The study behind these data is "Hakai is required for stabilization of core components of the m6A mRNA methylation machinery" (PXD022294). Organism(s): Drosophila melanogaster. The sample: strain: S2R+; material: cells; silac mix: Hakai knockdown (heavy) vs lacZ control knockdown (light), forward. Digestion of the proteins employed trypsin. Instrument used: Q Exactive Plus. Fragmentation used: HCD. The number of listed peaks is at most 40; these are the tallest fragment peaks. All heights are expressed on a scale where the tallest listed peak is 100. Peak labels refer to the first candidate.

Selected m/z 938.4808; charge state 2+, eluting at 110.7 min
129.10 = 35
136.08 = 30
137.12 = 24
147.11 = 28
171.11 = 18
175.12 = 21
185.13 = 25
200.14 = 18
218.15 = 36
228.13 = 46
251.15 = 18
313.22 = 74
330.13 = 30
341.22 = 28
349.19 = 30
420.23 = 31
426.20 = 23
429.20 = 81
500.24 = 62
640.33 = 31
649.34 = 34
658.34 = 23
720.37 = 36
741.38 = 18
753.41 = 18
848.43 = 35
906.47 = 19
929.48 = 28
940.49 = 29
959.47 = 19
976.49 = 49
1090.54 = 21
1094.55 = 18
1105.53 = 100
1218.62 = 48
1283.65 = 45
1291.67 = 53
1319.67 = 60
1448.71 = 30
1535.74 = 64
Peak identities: {"1105.53": "y10", "313.22": "a4", "1535.74": "y14", "1319.67": "y12", "976.49": "y9", "1218.62": "y11", "228.13": "b3", "218.15": "y2", "720.37": "y7", "129.10": "y1-H2O", "848.43": "y8", "649.34": "y6", "420.23": "y4", "640.33": "b7-H2O", "1448.71": "y13", "349.19": "y3", "341.22": "b4", "929.48": "prec-H2O++", "147.11": "y1", "658.34": "b7", "959.47": "y9-NH3", "753.41": "b8-H2O", "171.11": "b2", "200.14": "a3"}
Call: IGGISETIEQQATQAMAK [very high, 99%]
Elemental formula: C78H134N22O29S | Error: +3.3 ppm | Share of listed intensity explained: 64% | Backbone bonds with an ion: 15 of 17 | Source protein: LD12115p (Dmel\CG7289, Q9VQ60) | Location: 294-311 | Organism: Drosophila melanogaster